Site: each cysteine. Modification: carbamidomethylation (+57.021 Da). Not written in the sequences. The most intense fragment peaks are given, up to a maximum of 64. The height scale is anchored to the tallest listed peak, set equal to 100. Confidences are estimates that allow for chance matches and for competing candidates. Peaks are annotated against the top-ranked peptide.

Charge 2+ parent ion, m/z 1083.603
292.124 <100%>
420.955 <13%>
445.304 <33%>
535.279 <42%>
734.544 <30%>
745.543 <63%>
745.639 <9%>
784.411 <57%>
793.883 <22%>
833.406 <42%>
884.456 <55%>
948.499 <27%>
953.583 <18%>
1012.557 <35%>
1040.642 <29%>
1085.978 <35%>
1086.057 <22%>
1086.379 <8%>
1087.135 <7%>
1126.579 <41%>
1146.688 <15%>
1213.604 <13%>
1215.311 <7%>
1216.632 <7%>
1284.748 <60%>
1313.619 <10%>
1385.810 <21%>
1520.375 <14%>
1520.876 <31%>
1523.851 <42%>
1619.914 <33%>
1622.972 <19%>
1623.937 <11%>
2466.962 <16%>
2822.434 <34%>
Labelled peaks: y9 at 953.583, y10 at 1040.642, y14 at 1520.876, y15 at 1619.914, y18^2 at 1012.557, b8 at 884.456, b10 at 1126.579, b11 at 1213.604
Peptide candidates:
- AAYQLVHTEISPGLLEAIIK: strong
Mods: none
Molecular formula: C100H164N24O29
Monoisotopic mass: 2165.2096 Da
Matched intensity: 25%
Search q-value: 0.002
Observed mass: 2165.191 Da
Residues whose order the peaks leave open: Y3-L5, H7-T8, E9-I10, P12-K20

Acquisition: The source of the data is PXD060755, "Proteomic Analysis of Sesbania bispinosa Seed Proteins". Sample conditions: organism: Sesbania bispinosa; material: seed; extract: Tris-HCl buffer extract, ammonium sulfate precipitated, SDS-PAGE in-gel tryptic digest. The protease here was trypsin. Data acquired on 6540 Q-TOF LC/MS.